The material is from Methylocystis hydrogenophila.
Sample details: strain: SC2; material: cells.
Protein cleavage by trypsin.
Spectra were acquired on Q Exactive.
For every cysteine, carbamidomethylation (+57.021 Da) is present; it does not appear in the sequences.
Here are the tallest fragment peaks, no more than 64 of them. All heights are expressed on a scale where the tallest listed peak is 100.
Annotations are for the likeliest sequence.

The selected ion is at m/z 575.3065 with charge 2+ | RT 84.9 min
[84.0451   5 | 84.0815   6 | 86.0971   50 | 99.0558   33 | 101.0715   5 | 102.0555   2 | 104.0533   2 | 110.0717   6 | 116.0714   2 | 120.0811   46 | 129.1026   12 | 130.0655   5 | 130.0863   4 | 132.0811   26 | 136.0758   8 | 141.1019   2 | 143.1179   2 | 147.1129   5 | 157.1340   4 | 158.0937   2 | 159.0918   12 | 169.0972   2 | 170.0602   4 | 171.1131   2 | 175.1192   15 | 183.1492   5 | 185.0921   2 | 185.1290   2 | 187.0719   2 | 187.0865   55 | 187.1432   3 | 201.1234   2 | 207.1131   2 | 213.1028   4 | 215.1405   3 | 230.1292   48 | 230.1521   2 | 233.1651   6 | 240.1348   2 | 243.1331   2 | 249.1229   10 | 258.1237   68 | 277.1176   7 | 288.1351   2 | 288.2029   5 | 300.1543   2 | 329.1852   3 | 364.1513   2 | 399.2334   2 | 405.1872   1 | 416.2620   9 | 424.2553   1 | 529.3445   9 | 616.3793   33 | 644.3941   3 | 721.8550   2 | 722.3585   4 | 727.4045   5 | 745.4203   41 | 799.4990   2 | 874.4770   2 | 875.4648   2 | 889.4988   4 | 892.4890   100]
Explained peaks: y_1 at 175.12, y_2 at 288.20, y_3 at 416.26, y_4 at 529.34, y_5 at 616.38, y_6 at 745.42, y_7 at 892.49, b_2 at 258.12, y_1-NH3 at 158.09, y_3-NH3 at 399.23, y_6-H2O at 727.40, y_7-H2O at 874.48, y_7-NH3 at 875.46, a_2 at 230.13, SL internal at 201.12, FE-CO internal at 249.12, FE internal at 277.12, FES internal at 364.15, E-H2O immonium at 84.05, L/I immonium at 86.10, Q immonium at 101.07, E immonium at 102.06, F immonium at 120.08, W immonium at 159.09
Suggested sequence: AWFESLQLR (prob. 99%)
Modifications: none
Chemical formula: C54H80N14O14
Theoretical neutral mass: 1148.5978 Da
Precursor mass error: +0.5 ppm
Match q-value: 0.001
Order not fixed by the main ion series: A1-W2